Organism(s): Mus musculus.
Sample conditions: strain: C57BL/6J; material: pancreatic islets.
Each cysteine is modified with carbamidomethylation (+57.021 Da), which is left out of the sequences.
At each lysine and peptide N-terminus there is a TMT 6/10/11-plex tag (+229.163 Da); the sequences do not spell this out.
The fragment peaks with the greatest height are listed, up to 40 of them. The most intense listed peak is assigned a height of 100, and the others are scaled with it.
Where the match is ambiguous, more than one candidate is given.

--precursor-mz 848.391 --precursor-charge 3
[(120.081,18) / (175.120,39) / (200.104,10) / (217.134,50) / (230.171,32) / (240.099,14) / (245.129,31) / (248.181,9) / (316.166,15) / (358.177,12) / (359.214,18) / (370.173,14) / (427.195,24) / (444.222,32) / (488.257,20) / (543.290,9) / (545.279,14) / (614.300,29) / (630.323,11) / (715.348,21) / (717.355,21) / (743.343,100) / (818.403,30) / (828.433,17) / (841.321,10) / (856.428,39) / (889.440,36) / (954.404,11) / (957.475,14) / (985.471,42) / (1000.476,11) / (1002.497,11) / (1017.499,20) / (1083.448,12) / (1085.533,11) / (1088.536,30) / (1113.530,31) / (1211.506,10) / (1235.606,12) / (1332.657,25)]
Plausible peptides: {"EEGS[+79.9663]ELEQPFAQATSSVGPDR": 0.99}
Modifications: phosphorylation on S4; Calculated monoisotopic mass: 2542.1427 Da; Bond coverage: 17 of 20; Order taken from the database: S4-E5, G18-D20
Peak identities: [(120.08, "imm F"), (175.12, "y1"), (200.10, "AQ internal"), (217.13, "PF-CO internal"), (230.17, "whole tag"), (245.13, "PF internal"), (316.17, "PFA internal"), (359.21, "b1"), (370.17, "y3-NH3"), (427.20, "y4-NH3"), (444.22, "y4"), (488.26, "b2"), (543.29, "y5"), (545.28, "b3"), (614.30, "b4-H3PO4"), (630.32, "y6"), (717.36, "y7"), (743.34, "b5-H3PO4"), (818.40, "y8"), (841.32, "b5"), (856.43, "b6-H3PO4"), (889.44, "y9"), (954.40, "b6"), (985.47, "b7-H3PO4"), (1000.48, "y10-NH3"), (1017.50, "y10"), (1083.45, "b7"), (1088.54, "y11"), (1113.53, "b8-H3PO4"), (1211.51, "b8"), (1235.61, "y12"), (1332.66, "y13")]